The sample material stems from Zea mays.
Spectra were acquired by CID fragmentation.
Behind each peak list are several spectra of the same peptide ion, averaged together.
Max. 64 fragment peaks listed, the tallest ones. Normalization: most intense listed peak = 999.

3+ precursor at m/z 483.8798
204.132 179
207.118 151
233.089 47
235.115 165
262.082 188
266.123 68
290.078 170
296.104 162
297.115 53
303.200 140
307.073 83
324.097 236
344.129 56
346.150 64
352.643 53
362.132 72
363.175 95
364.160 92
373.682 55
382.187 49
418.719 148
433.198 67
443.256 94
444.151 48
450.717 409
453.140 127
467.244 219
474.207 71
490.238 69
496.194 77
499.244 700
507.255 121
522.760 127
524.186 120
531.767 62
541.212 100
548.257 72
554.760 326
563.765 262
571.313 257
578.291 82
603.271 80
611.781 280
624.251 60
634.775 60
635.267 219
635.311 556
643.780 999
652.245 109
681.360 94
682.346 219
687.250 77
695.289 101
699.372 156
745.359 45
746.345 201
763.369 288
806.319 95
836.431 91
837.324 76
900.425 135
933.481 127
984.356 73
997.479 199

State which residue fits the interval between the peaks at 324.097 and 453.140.
The gap amounts to 129.043; the matching residue is glutamate (E) at residue mass 129.043.

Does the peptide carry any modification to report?
Yep: carbamidomethylation on C2 and oxidation on M10.

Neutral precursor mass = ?
1448.618 Da = 3 × (m/z − 1.00728).

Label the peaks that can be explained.
204.13 is y2 +GK; 303.20 is y3 +V; 507.26 is y5 +GM[Oxidation]; 578.29 is y6 +A; 635.31 is y7 +G; 763.37 is y8 +Q; 382.19 is y8 2+; 900.43 is y9 +H; 450.72 is y9 2+; 997.48 is y10 +P; 499.24 is y10 2+; 563.77 is y11 2+ +E; 643.78 is y12 2+ +C[Carbamidomethyl]; 324.10 is b2 +YC[Carbamidomethyl]; 453.14 is b3 +E; 687.25 is b5 +PH; 344.13 is b5 2+; 443.26 is y5-CH4SO; 571.31 is y7-CH4SO; 699.37 is y8-CH4SO; 746.35 is y8-NH3; 836.43 is y9-CH4SO; 418.72 is y9-CH4SO 2+; 933.48 is y10-CH4SO; 467.24 is y10-CH4SO 2+; 531.77 is y11-CH4SO 2+; 554.76 is y11-H2O 2+; 611.78 is y12-CH4SO 2+; 634.78 is y12-H2O 2+; 635.27 is y12-NH3 2+; 296.10 is a2; 207.12 is int(PH-CO); 235.12 is int(PH); 262.08 is int(C[Carbamidomethyl]E-CO); 266.12 is int(HQ); 290.08 is int(C[Carbamidomethyl]E); 346.15 is int(EPH-H2O); 363.18 is int(PHQ); 364.16 is int(EPH); 524.19 is int(C[Carbamidomethyl]EPH); 548.26 is int(PHQGAG)

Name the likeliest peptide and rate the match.
YC[Carbamidomethyl]EPHQGAGM[Oxidation]VGK
How sure: 99%

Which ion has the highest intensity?
Peak m/z 643.780 -> y12 2+: the last 12 residues (CEPHQGAGMVGK), charge 2+.

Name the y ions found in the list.
y2, y3, y5, y6, y7, y8, y9, y10, y11 and y12.

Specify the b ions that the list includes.
b2, b3 and b5.

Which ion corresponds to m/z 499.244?
The ion at m/z 499.244 is y10 2+, corresponding to the last 10 residues (PHQGAGMVGK), charge 2+.